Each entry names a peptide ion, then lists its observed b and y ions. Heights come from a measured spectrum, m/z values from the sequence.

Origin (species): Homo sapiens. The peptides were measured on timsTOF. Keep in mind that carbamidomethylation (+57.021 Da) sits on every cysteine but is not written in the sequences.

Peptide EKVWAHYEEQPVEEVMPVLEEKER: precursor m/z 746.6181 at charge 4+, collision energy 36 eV
[
999.547  100 y8
927.439  90 b15²⁺
586.772  51 b9²⁺
877.905  42 b14²⁺
803.426  38 y6
650.801  35 b10²⁺
432.257  34 y3
561.299  32 y4
842.435  29 y14²⁺
500.277  28 y8²⁺
614.330  28 b5
748.862  27 b12²⁺
1043.495  25 b8
813.383  22 b13²⁺
1130.587  22 y9
402.217  20 y6²⁺
1172.537  19 b9
690.342  19 y5
906.464  18 y15²⁺
914.452  17 b7
902.494  12 y7
751.389  8 b6
744.374  4 y12²⁺
]

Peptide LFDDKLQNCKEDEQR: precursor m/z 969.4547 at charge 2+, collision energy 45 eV
[
432.220  100 y3
804.385  75 y6
676.290  74 y5
619.309  67 b5
1319.601  51 y10
1078.458  32 y8
]

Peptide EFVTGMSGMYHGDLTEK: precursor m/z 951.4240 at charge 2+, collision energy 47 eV
[
377.203  100 y3
605.314  99 y5
376.187  96 b3
490.287  93 y4
662.336  85 y6
277.118  80 b2
534.256  79 b5
1237.552  73 y11
799.394  61 y7
1526.661  56 y14
1425.614  50 y13
1150.520  49 y10
477.234  32 b4
665.296  10 b6
962.458  10 y8
1093.498  8 y9
1368.592  8 y12
]

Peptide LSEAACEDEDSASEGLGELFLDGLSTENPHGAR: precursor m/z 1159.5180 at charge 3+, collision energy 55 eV
[
780.375  100 y7
992.000  65 y19²⁺
1138.560  56 y11
1081.538  49 y10
537.289  46 y5
1236.585  45 y24²⁺
683.839  43 y13²⁺
968.454  43 y9
1301.107  41 y25²⁺
963.489  39 y18²⁺
401.203  39 b4
1207.442  39 b11
632.271  38 b6
627.297  37 y12²⁺
1056.521  36 y20²⁺
472.240  35 b5
1100.037  35 y21²⁺
876.340  35 b8
761.313  33 b7
303.178  32 y3
1574.194  32 y30²⁺
651.332  31 y6
1135.556  31 y22²⁺
1423.142  30 y27²⁺
330.166  28 b3
1366.671  28 y13
1358.620  27 y26²⁺
440.236  27 y4
1365.511  27 b13
1278.479  25 b12
757.373  24 y14²⁺
1513.739  24 y14
906.947  21 y17²⁺
1253.587  17 y12
881.422  16 y8
]

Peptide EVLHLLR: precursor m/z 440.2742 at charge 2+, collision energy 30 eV
[
651.430  100 y5
538.346  72 y4
401.287  70 y3
288.203  45 y2
750.498  24 y6
479.261  23 b4
]

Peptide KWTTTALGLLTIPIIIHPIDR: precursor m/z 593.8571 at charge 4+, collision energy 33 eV
[
500.283  100 y4
863.510  65 y7
537.327  56 y9²⁺
859.467  45 b8
488.801  42 y8²⁺
593.845  42 b11²⁺
689.362  39 b6
637.342  37 y5
319.174  34 y5²⁺
375.716  32 y6²⁺
802.446  28 b7
750.426  27 y6
416.229  27 b3
1085.635  23 b10
976.594  21 y8
972.551  20 b9
517.277  13 b4
1186.683  13 b11
618.325  12 b5
1073.647  11 y9
]

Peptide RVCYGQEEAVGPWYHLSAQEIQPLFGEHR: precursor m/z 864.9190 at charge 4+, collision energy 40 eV
[
447.200  100 b7²⁺
1181.039  91 b20²⁺
848.383  81 b14²⁺
1301.611  74 b22²⁺
596.774  72 b10²⁺
962.987  70 y16²⁺
547.240  67 b9²⁺
1237.582  67 b21²⁺
645.310  54 y5
1096.590  48 y9
428.227  47 y7²⁺
511.722  47 b8²⁺
1116.518  47 b19²⁺
441.220  47 y3
636.292  45 b5
764.351  40 b6
1022.436  40 b8
855.447  35 y7
758.394  33 y6
893.393  31 b7
983.506  29 y8
1133.064  27 y19²⁺
1093.473  23 b9
498.242  20 y4
1346.616  19 b12
]

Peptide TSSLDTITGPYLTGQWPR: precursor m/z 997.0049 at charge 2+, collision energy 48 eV
[
504.230  100 b5
605.278  90 b6
643.331  48 y5
1275.648  44 y11
1117.579  40 y9
718.362  37 b7
1174.600  34 y10
819.409  27 b8
744.379  24 y6
1388.732  22 y12
]

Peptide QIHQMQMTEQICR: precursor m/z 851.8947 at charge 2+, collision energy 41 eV
[
379.209  100 b3
1196.522  87 y9
507.267  79 b4
638.308  67 b5
806.383  59 y6
998.455  54 b8
448.234  42 y3
1127.497  42 b9
1065.482  33 y8
]

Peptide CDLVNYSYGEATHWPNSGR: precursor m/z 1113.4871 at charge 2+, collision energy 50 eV
[
530.268  100 y5
389.149  61 b3
765.324  61 b6
602.260  49 b5
1461.651  40 y13
1015.419  35 b8
]

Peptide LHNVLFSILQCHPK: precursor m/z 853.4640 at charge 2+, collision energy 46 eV
[
541.255  100 y4
577.346  83 b5
251.150  82 b2
782.398  55 y6
365.193  45 b3
381.224  45 y3
464.262  44 b4
895.482  42 y7
1242.666  37 y10
669.314  9 y5
]